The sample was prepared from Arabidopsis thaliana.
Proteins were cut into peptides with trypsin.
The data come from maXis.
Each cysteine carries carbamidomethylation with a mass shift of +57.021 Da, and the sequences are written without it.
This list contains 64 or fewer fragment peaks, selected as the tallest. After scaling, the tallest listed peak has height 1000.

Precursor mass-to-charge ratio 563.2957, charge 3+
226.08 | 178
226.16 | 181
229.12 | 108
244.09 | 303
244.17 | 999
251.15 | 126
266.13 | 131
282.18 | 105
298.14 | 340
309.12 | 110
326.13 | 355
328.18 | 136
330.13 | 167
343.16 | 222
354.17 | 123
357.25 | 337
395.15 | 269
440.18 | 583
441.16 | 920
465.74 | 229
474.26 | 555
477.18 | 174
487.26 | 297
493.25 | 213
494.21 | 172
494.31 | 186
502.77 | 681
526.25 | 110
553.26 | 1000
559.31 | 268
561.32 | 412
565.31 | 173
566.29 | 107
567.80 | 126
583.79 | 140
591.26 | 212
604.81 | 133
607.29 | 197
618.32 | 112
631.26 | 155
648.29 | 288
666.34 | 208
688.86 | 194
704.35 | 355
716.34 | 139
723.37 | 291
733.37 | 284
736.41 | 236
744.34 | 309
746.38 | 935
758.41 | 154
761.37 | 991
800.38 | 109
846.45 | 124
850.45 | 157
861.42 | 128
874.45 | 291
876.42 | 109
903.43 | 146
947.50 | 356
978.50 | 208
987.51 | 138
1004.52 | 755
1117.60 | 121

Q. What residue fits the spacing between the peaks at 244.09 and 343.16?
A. The gap equals 99.07 and corresponds to valine (V), which has a residue mass of 99.07.

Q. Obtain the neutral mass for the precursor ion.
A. Take the m/z, subtract 1.00728, multiply what remains by 3, and you get 1686.865 Da.

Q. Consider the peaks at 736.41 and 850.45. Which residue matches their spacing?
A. Subtraction gives 114.04, which matches the residue mass of asparagine (N) (114.04).

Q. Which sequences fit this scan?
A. QDVDLLGPNNQHLPK 0.99

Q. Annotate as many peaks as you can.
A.
226.08 → b2-H2O
226.16 → y2-H2O
229.12 → int DL
244.09 → b2
244.17 → y2
251.15 → int HL
326.13 → b3-NH3
328.18 → int VDL
330.13 → int DVD
343.16 → b3
357.25 → y3
440.18 → b4-H2O
441.16 → b4-NH3
465.74 → y8-NH3++
474.26 → y8++
493.25 → int NQHL
494.21 → int NNQH
494.31 → y4
502.77 → y9++
553.26 → b5-H2O
559.31 → y10++
591.26 → int PNNQH
666.34 → b6-H2O
704.35 → int PNNQHL
723.37 → b7-H2O
736.41 → y6
850.45 → y7
947.50 → y8
987.51 → y9-NH3
1004.52 → y9
1117.60 → y10

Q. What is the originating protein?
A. Emb2734 (AXX17_At5g19740, A0A178UQ41), residues 1042 to 1056 (shared; other genes: 1).

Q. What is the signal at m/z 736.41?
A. Assignment for m/z 736.41: y6, i.e. the last 6 residues (NQHLPK), charge 1+.